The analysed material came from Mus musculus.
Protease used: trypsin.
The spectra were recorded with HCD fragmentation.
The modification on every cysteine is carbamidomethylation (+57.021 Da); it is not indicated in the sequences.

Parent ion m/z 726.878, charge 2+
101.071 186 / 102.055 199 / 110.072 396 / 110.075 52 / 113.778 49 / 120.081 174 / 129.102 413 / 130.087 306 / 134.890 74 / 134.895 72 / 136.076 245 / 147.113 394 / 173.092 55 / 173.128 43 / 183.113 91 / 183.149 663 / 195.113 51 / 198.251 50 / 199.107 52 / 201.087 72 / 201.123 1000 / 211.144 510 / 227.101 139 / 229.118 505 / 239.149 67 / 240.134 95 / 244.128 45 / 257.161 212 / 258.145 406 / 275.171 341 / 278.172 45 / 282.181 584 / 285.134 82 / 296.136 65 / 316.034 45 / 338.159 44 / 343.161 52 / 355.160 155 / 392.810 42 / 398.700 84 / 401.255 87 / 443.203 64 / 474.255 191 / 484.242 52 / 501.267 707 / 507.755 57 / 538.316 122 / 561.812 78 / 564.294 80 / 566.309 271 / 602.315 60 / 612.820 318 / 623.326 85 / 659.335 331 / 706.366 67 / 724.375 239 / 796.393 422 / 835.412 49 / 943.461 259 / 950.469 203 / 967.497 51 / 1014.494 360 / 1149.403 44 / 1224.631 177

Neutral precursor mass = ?
Subtract 1.00728 from the m/z and multiply the result by 2: 1451.741 Da.

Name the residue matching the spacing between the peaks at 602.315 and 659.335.
Between the peaks lies a gap of 57.020, matching glycine (G), for which the residue mass is 57.021.

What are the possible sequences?
VEPLAFHGTPEQK (confidence 0.99)

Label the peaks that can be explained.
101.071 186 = imm(Q) / 102.055 199 = imm(E) / 110.072 396 = imm(H) / 110.075 52 = ? / 113.778 49 = ? / 120.081 174 = imm(F) / 129.102 413 = y1-18 / 130.087 306 = y1-17 / 134.890 74 = ? / 134.895 72 = ? / 136.076 245 = ? / 147.113 394 = y1 / 173.092 55 = ? / 173.128 43 = ? / 183.113 91 = ? / 183.149 663 = internal-PL-28 / 195.113 51 = ? / 198.251 50 = ? / 199.107 52 = internal-TP / 201.087 72 = ? / 201.123 1000 = a2 / 211.144 510 = internal-PL / 227.101 139 = internal-EP / 229.118 505 = b2 / 239.149 67 = ? / 240.134 95 = ? / 244.128 45 = ? / 257.161 212 = y2-18 / 258.145 406 = y2-17 / 275.171 341 = y2 / 278.172 45 = ? / 282.181 584 = internal-PLA / 285.134 82 = internal-FH / 296.136 65 = internal-HGT / 316.034 45 = ? / 338.159 44 = ? / 343.161 52 = ? / 355.160 155 = internal-PEQ / 392.810 42 = ? / 398.700 84 = y7^2 / 401.255 87 = ? / 443.203 64 = internal-FHGT / 474.255 191 = ? / 484.242 52 = y4-17 / 501.267 707 = y4 / 507.755 57 = y9^2 / 538.316 122 = ? / 561.812 78 = ? / 564.294 80 = y10^2 / 566.309 271 = internal-PLAFH / 602.315 60 = y5 / 612.820 318 = y11^2 / 623.326 85 = internal-PLAFHG / 659.335 331 = y6 / 706.366 67 = ? / 724.375 239 = ? / 796.393 422 = y7 / 835.412 49 = ? / 943.461 259 = y8 / 950.469 203 = ? / 967.497 51 = ? / 1014.494 360 = y9 / 1149.403 44 = ? / 1224.631 177 = y11

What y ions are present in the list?
y1, y2, y4, y5, y6, y7, y8, y9, y10 and y11.